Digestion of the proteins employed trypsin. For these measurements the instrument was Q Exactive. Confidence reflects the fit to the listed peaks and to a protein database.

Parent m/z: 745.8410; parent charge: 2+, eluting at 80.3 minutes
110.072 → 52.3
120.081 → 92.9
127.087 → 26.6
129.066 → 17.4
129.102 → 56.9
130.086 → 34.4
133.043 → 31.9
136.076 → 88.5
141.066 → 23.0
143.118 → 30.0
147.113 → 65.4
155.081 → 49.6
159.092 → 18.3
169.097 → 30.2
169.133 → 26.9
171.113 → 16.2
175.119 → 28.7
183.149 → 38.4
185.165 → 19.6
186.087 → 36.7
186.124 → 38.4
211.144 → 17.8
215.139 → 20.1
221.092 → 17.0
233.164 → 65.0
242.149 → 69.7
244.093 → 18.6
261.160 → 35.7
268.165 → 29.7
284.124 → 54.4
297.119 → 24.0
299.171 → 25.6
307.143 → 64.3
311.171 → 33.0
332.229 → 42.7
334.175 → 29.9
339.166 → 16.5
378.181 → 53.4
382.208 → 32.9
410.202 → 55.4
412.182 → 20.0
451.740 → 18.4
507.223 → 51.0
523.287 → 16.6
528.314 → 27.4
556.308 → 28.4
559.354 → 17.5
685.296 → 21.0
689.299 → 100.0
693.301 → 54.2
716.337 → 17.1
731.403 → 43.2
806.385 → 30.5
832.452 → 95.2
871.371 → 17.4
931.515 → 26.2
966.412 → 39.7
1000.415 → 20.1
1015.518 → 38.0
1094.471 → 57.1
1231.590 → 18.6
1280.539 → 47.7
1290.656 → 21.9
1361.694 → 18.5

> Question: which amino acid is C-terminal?
It is lysine (K).

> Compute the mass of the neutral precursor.
Mass (neutral) 1489.667 Da, computed as (m/z − 1.00728) × 2.

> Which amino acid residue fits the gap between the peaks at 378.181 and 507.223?
That is a gap of 129.042, so it matches glutamate (E) (residue mass 129.043).

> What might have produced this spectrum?
#1 LPGEGAC[Carbamidomethyl]LWEAC[Carbamidomethyl]K (prob. 99%)

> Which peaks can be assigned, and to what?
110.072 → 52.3 ?
120.081 → 92.9 ?
127.087 → 26.6 ?
129.066 → 17.4 ?
129.102 → 56.9 y1-H2O
130.086 → 34.4 y1-NH3
133.043 → 31.9 Imm-C(cam)
136.076 → 88.5 ?
141.066 → 23.0 ?
143.118 → 30.0 ?
147.113 → 65.4 y1
155.081 → 49.6 ?
159.092 → 18.3 Imm-W
169.097 → 30.2 ?
169.133 → 26.9 ?
171.113 → 16.2 ?
175.119 → 28.7 ?
183.149 → 38.4 a2
185.165 → 19.6 ?
186.087 → 36.7 ?
186.124 → 38.4 ?
211.144 → 17.8 b2
215.139 → 20.1 ?
221.092 → 17.0 ?
233.164 → 65.0 ?
242.149 → 69.7 ?
244.093 → 18.6 internal GEG
261.160 → 35.7 ?
268.165 → 29.7 b3
284.124 → 54.4 internal PGE
297.119 → 24.0 ?
299.171 → 25.6 ?
307.143 → 64.3 y2
311.171 → 33.0 ?
332.229 → 42.7 ?
334.175 → 29.9 ?
339.166 → 16.5 ?
378.181 → 53.4 y3
382.208 → 32.9 ?
410.202 → 55.4 ?
412.182 → 20.0 internal PGEGA
451.740 → 18.4 ?
507.223 → 51.0 y4
523.287 → 16.6 ?
528.314 → 27.4 ?
556.308 → 28.4 ?
559.354 → 17.5 ?
685.296 → 21.0 b7
689.299 → 100.0 y12^2
693.301 → 54.2 y5
716.337 → 17.1 ?
731.403 → 43.2 ?
806.385 → 30.5 y6
832.452 → 95.2 ?
871.371 → 17.4 ?
931.515 → 26.2 ?
966.412 → 39.7 y7
1000.415 → 20.1 ?
1015.518 → 38.0 ?
1094.471 → 57.1 y9
1231.590 → 18.6 ?
1280.539 → 47.7 y11
1290.656 → 21.9 ?
1361.694 → 18.5 ?

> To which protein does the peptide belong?
Phosphoribosylformylglycinamidine synthase (pfas, A0A8C4HLA2), residues 765 to 777.

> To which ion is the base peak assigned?
At m/z 689.299 the ion is y12^2, which denotes the last 12 residues (PGEGACLWEACK), charge 2+.